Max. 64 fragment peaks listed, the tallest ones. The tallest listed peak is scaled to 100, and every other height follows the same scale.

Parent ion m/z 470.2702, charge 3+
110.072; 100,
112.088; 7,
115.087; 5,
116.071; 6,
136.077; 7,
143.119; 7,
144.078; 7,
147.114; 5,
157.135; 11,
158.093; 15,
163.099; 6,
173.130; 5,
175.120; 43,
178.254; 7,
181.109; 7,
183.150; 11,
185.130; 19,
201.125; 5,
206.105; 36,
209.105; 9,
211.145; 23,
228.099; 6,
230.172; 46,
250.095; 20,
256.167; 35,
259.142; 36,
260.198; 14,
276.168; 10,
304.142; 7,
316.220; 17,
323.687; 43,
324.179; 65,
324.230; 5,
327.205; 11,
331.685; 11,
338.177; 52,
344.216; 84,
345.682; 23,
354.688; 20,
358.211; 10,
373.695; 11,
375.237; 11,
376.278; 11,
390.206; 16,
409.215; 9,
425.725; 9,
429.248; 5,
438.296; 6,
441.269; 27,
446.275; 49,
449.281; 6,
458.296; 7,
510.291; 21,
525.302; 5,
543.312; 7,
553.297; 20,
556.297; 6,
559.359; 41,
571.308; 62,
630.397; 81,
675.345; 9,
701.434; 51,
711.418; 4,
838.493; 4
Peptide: [+229.1629]-NP[+15.9949]NHAAIAVTR [0.60]
Measured neutral mass: 1407.789 Da
Fragment matches:
| m/z | ion |
|---|---|
| 175.120 | y1 |
| 276.168 | y2 |
| 375.237 | y3 |
| 446.275 | y4 |
| 559.359 | y5 |
| 630.397 | y6 |
| 701.434 | y7 |
| 838.493 | y8 |
| 344.216 | b1 |
| 571.308 | b3 |
| 354.688 | b4^2 |
| 390.206 | b5^2 |
| 425.725 | b6^2 |
| 158.093 | y1-NH3 |
| 259.142 | y2-NH3 |
| 358.211 | y3-NH3 |
| 429.248 | y4-NH3 |
| 553.297 | b3-H2O |
| 345.682 | b4-H2O^2 |
| 316.220 | a1 |
| 543.312 | a3 |
| 157.135 | int(AI-CO) |
| 173.130 | int(VT-CO) |
| 181.109 | int(HA-CO) |
| 185.130 | int(AI) |
| 201.125 | int(VT) |
| 209.105 | int(HA) |
| 228.099 | int(P[+15.9949]N) |
| 256.167 | int(AAI) |
| 327.205 | int(AAIA) |
| 110.072 | immonium H |
| 112.088 | immonium R-NH3 |
| 230.172 | whole tag |

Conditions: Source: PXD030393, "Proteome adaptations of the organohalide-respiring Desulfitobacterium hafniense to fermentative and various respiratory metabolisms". The sample under study is from Desulfitobacterium hafniense DCB-2. Sample conditions: strain: DCB-2; material: cells; extract: OFF-Gel peptide fraction; fraction: 12. Digest: trypsin. Spectra were recorded on Orbitrap Fusion Lumos using HCD fragmentation.